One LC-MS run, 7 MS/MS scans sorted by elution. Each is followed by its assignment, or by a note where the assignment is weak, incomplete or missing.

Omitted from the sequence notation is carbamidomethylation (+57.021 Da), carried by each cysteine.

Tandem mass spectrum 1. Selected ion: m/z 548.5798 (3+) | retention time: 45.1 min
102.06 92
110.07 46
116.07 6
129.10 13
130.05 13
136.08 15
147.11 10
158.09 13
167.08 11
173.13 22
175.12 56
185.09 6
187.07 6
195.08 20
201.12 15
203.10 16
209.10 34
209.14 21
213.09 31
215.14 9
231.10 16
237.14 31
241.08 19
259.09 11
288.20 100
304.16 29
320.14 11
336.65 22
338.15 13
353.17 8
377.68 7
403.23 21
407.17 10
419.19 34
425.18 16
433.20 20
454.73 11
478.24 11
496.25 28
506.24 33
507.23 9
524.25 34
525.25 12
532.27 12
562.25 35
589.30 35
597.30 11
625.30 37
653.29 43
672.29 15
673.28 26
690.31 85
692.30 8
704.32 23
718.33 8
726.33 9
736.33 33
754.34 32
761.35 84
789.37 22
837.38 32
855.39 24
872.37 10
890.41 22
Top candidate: HAESVETEGN[+0.9840]GEDLR [99%]
Chemical formula: C65H102N20O30 | Theoretical neutral mass: 1642.7071 Da | Intensity explained: 57% | Bond coverage: 13 of 14 | Protein's organism: Homo sapiens
Interpreted peaks: {"102.06": "immonium E", "110.07": "immonium H", "158.09": "y1-NH3", "175.12": "y1", "187.07": "internal EG", "203.10": "internal ET-CO", "209.10": "b2", "213.09": "internal ET-H2O", "231.10": "internal ET", "288.20": "y2", "320.14": "b3-H2O", "338.15": "b3", "377.68": "b7 2+", "403.23": "y3", "407.17": "b4-H2O", "425.18": "b4", "496.25": "a5", "506.24": "b5-H2O", "524.25": "b5", "532.27": "y4", "589.30": "y5", "625.30": "a6", "653.29": "b6", "704.32": "y6", "736.33": "b7-H2O", "754.34": "b7", "761.35": "y7", "872.37": "y8-H2O"}

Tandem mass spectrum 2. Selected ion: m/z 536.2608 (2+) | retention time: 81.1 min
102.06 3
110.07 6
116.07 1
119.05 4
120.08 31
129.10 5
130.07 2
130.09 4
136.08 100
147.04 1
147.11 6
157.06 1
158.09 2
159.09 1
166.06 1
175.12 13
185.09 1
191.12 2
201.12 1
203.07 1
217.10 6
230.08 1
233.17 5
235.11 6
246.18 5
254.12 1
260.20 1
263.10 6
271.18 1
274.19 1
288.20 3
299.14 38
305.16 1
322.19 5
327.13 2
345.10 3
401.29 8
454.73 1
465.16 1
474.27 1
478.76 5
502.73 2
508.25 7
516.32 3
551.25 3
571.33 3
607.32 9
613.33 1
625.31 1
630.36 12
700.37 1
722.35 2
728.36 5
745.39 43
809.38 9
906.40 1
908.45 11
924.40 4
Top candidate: YYN[+0.9840]NDLLR [98%]
Chemical formula: C48H70N12O16 | Theoretical neutral mass: 1070.5033 Da | Intensity explained: 61% | Bond coverage: 7 of 7 | Protein's organism: Homo sapiens
Interpreted peaks: {"136.08": "immonium Y", "158.09": "y1-NH3", "175.12": "y1", "230.08": "internal N[+0.9840]N", "271.18": "y2-NH3", "288.20": "y2", "299.14": "a2", "327.13": "b2", "345.10": "internal N[+0.9840]ND", "401.29": "y3", "454.73": "y7 2+", "516.32": "y4", "613.33": "y5-NH3", "630.36": "y5", "728.36": "y6-NH3", "745.39": "y6", "908.45": "y7"}

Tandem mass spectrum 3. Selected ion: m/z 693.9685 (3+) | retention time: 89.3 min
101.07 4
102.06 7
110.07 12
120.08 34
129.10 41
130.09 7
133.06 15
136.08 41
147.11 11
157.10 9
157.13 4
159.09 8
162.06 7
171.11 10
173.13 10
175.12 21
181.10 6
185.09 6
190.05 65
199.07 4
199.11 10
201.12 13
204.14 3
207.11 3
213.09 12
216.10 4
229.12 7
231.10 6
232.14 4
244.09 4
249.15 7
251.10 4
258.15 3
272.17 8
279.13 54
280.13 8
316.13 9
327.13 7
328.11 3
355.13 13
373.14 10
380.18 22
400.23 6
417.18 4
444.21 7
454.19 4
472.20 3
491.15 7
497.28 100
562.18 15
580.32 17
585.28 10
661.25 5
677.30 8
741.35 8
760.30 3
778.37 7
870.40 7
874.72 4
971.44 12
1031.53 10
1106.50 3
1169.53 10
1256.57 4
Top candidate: [+43.0058]-M[+15.9949]ENGAVYSPTTEEDPGPAR [90%]
Chemical formula: C85H130N24O35S | Theoretical neutral mass: 2078.8851 Da | Intensity explained: 30% | Bond coverage: 9 of 18 | Protein's organism: Homo sapiens
Interpreted peaks: {"102.06": "immonium E", "136.08": "immonium Y", "175.12": "y1", "249.15": "y5 2+", "400.23": "y4", "491.15": "b4", "497.28": "y5", "585.28": "y11 2+", "741.35": "y7", "870.40": "y8", "971.44": "y9", "1169.53": "y11", "1256.57": "y12"}

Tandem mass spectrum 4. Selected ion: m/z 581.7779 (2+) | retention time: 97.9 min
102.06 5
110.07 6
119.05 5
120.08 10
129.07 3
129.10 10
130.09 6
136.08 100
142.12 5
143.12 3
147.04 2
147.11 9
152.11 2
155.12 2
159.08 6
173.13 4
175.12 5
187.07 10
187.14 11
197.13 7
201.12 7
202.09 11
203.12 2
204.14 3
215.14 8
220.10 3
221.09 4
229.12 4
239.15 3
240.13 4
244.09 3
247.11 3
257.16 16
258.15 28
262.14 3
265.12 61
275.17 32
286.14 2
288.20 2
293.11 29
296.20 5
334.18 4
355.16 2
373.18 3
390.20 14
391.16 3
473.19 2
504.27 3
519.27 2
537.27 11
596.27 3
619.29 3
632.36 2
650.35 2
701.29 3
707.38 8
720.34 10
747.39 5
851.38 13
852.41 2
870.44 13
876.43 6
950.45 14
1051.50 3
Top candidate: YEYGIFN[+0.9840]QK [99%]
Chemical formula: C55H75N11O17 | Theoretical neutral mass: 1161.5342 Da | Intensity explained: 64% | Bond coverage: 7 of 8 | Protein's organism: Homo sapiens
Interpreted peaks: {"102.06": "immonium E", "120.08": "immonium F", "129.10": "y1-H2O", "130.09": "y1-NH3", "136.08": "immonium Y", "147.11": "y1", "221.09": "internal YG", "244.09": "internal N[+0.9840]Q", "257.16": "y2-H2O", "258.15": "y2-NH3", "265.12": "a2", "275.17": "y2", "293.11": "b2", "334.18": "internal YGI", "390.20": "y3", "391.16": "internal FN[+0.9840]Q", "537.27": "y4", "650.35": "y5", "707.38": "y6", "870.44": "y7"}

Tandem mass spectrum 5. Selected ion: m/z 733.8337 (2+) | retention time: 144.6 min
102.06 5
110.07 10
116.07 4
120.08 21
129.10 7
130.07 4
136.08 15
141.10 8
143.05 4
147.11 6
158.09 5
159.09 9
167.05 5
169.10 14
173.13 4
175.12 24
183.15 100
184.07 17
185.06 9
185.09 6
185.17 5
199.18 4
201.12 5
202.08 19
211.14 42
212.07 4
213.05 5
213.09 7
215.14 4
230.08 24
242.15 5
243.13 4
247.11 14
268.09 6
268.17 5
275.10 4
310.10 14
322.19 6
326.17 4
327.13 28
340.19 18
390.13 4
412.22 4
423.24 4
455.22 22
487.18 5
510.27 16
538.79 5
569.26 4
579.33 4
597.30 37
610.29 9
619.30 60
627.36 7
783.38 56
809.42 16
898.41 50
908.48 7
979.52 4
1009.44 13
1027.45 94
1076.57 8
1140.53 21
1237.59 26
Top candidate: NDPIEDWSSTFR [99%]
Chemical formula: C64H91N17O23 | Theoretical neutral mass: 1465.6474 Da | Intensity explained: 77% | Bond coverage: 10 of 11 | Protein's organism: Homo sapiens
Interpreted peaks: {"102.06": "immonium E", "120.08": "immonium F", "158.09": "y1-NH3", "159.09": "immonium W", "175.12": "y1", "183.15": "internal PI-CO", "185.09": "internal DP-CO", "202.08": "a2", "211.14": "internal PI", "212.07": "b2-H2O", "213.05": "b2-NH3", "213.09": "internal DP", "215.14": "internal IE-CO", "230.08": "b2", "243.13": "internal IE", "310.10": "b3-NH3", "322.19": "y2", "326.17": "internal DPI", "327.13": "b3", "340.19": "internal PIE", "423.24": "y3", "455.22": "internal DPIE", "510.27": "y4", "569.26": "b5", "597.30": "y5", "610.29": "y10-H2O 2+", "619.30": "y10 2+", "783.38": "y6", "898.41": "y7", "1009.44": "y8-H2O", "1027.45": "y8", "1140.53": "y9", "1237.59": "y10"}

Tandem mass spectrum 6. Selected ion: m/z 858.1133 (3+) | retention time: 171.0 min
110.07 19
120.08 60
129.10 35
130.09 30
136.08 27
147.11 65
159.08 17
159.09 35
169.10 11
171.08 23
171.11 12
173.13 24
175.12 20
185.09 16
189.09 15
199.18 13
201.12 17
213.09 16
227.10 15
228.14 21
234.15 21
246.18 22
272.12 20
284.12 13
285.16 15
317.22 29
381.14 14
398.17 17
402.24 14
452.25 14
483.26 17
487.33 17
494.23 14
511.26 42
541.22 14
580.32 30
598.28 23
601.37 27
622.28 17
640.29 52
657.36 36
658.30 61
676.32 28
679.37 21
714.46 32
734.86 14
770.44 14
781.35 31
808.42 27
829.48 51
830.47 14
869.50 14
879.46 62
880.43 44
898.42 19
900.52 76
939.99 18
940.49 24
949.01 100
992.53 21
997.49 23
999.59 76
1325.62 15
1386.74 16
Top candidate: GTSTETVPNAN[+0.9840]ISGGSVVADLNGLAVK [45%]; else GTSTETVPN[+0.9840]ANISGGSVVADLNGLAVK [40%]
Protein's organism: Homo sapiens
Interpreted peaks for the leading candidate: {"129.10": "y1-H2O", "130.09": "y1-NH3", "147.11": "y1", "159.08": "b2", "246.18": "y2", "285.16": "internal LNG", "317.22": "y3", "398.17": "internal PNAN[+0.9840]", "487.33": "y5", "598.28": "internal PNAN[+0.9840]IS", "601.37": "y6", "676.32": "b7", "714.46": "y7", "829.48": "y8", "900.52": "y9", "939.99": "y20-H2O 2+", "940.49": "y20-NH3 2+", "949.01": "y20 2+", "999.59": "y10"}

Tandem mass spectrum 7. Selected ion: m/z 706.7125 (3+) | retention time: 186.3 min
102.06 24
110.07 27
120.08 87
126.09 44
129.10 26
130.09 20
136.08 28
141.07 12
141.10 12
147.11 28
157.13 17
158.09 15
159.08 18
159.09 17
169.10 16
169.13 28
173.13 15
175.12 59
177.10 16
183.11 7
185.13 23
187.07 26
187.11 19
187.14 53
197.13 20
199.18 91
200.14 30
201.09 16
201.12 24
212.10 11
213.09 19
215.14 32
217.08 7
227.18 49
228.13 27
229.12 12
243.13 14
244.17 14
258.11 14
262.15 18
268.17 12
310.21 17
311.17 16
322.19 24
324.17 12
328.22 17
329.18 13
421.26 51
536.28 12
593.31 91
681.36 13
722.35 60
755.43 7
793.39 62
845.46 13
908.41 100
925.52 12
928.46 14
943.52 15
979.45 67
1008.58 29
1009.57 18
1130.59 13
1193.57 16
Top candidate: LITLEQGK[+42.0106]TLADAEGDVFR [99%]
Chemical formula: C93H152N24O32 | Theoretical neutral mass: 2117.1004 Da | Intensity explained: 70% | Bond coverage: 12 of 18 | Protein's organism: Homo sapiens
Interpreted peaks: {"102.06": "immonium E", "120.08": "immonium F", "126.09": "immonium K(ac)-NH3", "157.13": "internal LA-CO", "158.09": "y1-NH3", "159.08": "internal AD-CO", "175.12": "y1", "185.13": "internal LA", "187.07": "internal AD", "187.14": "internal IT-CO", "197.13": "internal IT-H2O", "199.18": "a2", "200.14": "internal GK[+42.0106]-CO", "201.09": "internal AE", "215.14": "internal IT", "227.18": "b2", "228.13": "internal GK[+42.0106]", "243.13": "internal LE", "258.11": "internal EQ", "310.21": "b3-H2O", "311.17": "internal GK[+42.0106]T-H2O", "322.19": "y2", "328.22": "b3", "329.18": "internal GK[+42.0106]T", "421.26": "y3", "536.28": "y4", "593.31": "y5", "722.35": "y6", "755.43": "b7", "793.39": "y7", "908.41": "y8", "979.45": "y9", "1008.58": "b9-H2O"}

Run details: The sample is from Homo sapiens. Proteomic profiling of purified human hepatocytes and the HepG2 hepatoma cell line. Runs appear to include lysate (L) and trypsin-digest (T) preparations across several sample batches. Sample details: method: Q Exactive, LC-MS/MS. Protein digestion was performed with trypsin. Fragmentation = HCD.